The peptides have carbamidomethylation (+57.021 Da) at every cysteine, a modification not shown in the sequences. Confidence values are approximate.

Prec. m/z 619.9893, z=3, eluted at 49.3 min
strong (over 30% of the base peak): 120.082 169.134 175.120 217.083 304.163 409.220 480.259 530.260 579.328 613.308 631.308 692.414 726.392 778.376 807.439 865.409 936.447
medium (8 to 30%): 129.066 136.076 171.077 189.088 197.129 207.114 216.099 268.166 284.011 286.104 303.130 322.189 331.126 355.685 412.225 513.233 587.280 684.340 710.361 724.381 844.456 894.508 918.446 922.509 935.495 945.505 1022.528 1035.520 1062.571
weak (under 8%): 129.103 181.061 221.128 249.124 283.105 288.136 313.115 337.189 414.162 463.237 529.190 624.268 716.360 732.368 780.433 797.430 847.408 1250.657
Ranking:
  [Carbamyl]-LRQGDLPVASFTPEER (prob. 99%)
Mods: carbamylation on the N-terminus; Elemental formula: C80H128N24O27; Calculated mass: 1856.9381 Da; Precursor mass error: +4.3 ppm; Share of listed intensity explained: 48%; From protein: EPM2A-interacting protein 1 (EPM2AIP1, Q7L775); Protein's organism: Homo sapiens
Marked peaks: y(1) (175.120); y(2) (304.163); y(4) (530.260); y(5) (631.308); y(6) (778.376); y(7) (865.409); y(8) (936.447); y(9) (1035.520); b(5) (613.308); b(6) (726.392); b(7)++ (412.225); b(8) (922.509); y(4)-NH3 (513.233); b(10)-H2O (1062.571); a(1) (129.103); PV-CO internal (169.134); PV internal (197.129); FT-CO internal (221.128); FT internal (249.124); PVA internal (268.166); immonium F (120.082)

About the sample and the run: Taxonomy: Homo sapiens. Protease used: trypsin. Fragmentation | HCD.